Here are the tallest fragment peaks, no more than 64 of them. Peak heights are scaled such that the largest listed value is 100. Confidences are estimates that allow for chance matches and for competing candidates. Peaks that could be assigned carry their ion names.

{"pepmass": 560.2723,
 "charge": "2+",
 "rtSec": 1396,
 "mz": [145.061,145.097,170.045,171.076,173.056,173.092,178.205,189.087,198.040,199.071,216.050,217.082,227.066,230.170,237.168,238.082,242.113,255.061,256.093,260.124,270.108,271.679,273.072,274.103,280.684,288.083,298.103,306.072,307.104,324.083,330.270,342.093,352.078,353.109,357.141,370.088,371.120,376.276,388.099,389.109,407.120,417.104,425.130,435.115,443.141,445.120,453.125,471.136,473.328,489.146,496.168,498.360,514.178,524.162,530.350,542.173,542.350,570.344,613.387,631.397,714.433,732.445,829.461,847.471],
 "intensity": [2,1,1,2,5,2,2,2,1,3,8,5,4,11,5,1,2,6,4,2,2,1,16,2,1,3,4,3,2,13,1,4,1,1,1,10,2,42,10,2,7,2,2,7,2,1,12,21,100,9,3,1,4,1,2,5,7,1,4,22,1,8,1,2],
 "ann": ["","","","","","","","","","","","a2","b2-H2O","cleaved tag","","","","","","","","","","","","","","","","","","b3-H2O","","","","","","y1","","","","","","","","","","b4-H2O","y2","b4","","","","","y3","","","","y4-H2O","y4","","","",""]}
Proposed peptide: EDDETGPK[TMT6plex] - outside chance, 30%; else EDDETPGK[TMT6plex] - outside chance, 10%

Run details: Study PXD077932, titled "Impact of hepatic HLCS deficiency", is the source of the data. The origin of the sample is Mus musculus. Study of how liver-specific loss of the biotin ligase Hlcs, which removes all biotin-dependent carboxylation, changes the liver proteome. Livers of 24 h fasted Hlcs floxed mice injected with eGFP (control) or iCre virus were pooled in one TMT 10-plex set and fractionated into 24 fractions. Sample details: run type: fraction series; material: liver; genotype: Hlcs floxed; time: 24 h fasted; tmt mix: eGFP-injected control and iCre-injected Hlcs liver knockout; fraction: 24. The proteins underwent trypsin digestion. Tandem mass spectra were obtained on Orbitrap Fusion Lumos by means of HCD fragmentation.